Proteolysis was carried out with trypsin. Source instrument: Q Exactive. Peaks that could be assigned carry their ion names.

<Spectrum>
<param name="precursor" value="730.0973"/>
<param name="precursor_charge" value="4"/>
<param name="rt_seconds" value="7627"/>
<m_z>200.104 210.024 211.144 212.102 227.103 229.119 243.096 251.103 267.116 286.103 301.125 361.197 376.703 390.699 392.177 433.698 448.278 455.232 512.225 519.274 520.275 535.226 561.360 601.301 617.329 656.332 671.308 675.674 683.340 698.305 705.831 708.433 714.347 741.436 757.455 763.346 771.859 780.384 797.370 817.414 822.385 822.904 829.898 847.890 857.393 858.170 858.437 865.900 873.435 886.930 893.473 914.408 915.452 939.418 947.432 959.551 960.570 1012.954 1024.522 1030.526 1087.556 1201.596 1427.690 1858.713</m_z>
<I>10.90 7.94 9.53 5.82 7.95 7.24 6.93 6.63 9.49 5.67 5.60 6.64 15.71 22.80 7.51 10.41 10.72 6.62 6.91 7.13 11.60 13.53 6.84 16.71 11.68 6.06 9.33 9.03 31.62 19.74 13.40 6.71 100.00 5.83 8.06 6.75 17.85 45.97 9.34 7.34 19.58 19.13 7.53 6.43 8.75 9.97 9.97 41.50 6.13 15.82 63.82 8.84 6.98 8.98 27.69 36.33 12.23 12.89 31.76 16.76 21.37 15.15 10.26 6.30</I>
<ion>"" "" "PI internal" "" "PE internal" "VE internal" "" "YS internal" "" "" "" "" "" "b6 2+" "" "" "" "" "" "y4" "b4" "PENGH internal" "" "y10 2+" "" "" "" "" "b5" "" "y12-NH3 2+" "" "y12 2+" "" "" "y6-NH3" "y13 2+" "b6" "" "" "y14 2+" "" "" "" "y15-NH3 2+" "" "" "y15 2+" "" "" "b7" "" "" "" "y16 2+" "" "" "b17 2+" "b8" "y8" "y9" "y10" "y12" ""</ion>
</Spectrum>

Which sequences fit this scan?
YKVEYPIMYSTDPENGHIFNCIQR (confidence 0.99)

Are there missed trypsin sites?
The count is 1, after K2.

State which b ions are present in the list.
b4, b5, b6, b7, b8 and b17.